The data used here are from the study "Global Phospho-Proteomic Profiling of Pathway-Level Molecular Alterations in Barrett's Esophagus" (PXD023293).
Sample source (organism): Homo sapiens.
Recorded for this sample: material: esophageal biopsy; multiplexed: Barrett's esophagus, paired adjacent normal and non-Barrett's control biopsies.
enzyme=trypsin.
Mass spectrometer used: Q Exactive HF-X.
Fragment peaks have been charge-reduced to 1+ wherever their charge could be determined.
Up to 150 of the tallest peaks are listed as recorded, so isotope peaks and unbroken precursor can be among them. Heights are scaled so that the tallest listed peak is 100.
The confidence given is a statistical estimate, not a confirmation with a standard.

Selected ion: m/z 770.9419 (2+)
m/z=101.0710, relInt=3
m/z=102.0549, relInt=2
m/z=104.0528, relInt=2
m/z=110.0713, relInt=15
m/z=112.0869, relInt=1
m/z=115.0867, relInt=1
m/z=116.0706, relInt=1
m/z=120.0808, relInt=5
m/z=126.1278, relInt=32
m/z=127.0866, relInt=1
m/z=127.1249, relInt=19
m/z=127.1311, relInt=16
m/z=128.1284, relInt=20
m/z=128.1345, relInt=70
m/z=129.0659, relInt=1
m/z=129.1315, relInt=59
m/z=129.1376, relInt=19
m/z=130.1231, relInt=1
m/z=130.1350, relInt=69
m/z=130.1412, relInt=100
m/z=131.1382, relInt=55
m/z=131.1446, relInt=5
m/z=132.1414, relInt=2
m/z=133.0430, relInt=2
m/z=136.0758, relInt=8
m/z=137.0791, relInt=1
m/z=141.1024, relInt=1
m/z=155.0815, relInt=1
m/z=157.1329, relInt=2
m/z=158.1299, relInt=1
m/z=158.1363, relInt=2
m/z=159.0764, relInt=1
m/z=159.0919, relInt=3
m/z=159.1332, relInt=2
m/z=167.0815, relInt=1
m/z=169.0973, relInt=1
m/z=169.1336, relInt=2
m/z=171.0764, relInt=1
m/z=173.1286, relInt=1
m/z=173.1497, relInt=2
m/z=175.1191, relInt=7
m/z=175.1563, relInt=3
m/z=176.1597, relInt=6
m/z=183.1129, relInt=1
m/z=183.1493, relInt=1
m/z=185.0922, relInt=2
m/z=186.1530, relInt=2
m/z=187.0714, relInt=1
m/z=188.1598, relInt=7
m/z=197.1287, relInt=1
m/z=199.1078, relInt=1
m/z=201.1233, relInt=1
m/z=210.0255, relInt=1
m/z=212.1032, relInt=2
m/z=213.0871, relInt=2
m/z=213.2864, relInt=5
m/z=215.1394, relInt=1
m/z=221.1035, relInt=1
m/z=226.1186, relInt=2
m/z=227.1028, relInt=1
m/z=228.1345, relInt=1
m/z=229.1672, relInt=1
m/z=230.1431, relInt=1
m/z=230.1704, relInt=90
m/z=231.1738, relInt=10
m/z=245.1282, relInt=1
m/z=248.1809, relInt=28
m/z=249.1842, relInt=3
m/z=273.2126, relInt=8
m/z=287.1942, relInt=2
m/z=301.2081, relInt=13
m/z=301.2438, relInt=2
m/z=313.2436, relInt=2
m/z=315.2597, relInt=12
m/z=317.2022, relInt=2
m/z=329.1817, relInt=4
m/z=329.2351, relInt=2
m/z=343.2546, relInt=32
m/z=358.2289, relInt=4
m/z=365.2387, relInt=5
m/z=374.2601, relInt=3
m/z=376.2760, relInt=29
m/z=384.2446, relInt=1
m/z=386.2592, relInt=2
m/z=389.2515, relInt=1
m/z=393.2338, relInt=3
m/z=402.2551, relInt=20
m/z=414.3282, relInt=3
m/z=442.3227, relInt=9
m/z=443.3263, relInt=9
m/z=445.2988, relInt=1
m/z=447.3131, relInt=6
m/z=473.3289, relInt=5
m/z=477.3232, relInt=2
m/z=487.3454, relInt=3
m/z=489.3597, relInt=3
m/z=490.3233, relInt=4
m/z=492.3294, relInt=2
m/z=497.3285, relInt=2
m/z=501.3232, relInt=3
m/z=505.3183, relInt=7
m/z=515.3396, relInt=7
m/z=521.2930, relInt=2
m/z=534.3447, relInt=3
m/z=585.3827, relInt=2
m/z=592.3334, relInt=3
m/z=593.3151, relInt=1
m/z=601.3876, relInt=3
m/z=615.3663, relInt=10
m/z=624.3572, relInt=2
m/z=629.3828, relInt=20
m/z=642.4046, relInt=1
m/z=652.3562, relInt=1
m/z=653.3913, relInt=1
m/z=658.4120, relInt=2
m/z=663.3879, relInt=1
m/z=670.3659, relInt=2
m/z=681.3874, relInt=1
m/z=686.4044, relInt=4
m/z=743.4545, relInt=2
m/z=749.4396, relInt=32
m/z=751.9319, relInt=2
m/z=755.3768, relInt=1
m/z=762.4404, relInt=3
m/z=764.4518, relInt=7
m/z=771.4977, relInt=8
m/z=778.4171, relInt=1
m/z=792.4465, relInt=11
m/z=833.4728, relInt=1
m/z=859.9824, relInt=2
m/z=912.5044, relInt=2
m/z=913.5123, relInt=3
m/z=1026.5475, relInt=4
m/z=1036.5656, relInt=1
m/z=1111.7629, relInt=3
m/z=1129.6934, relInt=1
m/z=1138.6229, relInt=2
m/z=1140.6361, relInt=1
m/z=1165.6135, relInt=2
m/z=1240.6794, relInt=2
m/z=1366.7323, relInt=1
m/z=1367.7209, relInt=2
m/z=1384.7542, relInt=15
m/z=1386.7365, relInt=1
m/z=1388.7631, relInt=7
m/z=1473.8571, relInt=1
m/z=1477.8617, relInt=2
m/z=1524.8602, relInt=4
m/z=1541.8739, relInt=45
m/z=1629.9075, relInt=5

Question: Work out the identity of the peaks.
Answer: 376.2760 is y1, 505.3183 is y2, 749.4396 is y4, 912.5044 is y5, 1026.5475 is y6, 1240.6794 is y8, 301.2081 is b1, 402.2551 is b2, 515.3396 is b3, 629.3828 is b4, 792.4465 is b5, 1036.5656 is b7, 1165.6135 is b8, 384.2446 is b2-H2O, 497.3285 is b3-H2O, 273.2126 is a1, 374.2601 is a2, 487.3454 is a3, 601.3876 is a4, 764.4518 is a5, 329.1817 is internal-TIN, 102.0549 is Imm-E, 120.0808 is Imm-F, 136.0758 is Imm-Y, 230.1704 is whole tag, 126.1278 is reporter, 127.1249 is reporter, 127.1311 is reporter, 128.1284 is reporter, 128.1345 is reporter, 129.1315 is reporter, 129.1376 is reporter, 130.1350 is reporter, 130.1412 is reporter, 131.1382 is reporter, 131.1446 is reporter, 132.1414 is reporter+i, 137.0791 is Imm-Y+i, 231.1738 is whole tag+i, 913.5123 is y5+i

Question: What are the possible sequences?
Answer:
  [+229.1629]-ATINYPFEK[+229.1629] (0.99)

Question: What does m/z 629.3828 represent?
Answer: It is b4 at m/z 629.3828: the first 4 residues (ATIN), charge 1+.

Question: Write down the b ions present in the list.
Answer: b1, b2, b3, b4, b5, b7 and b8.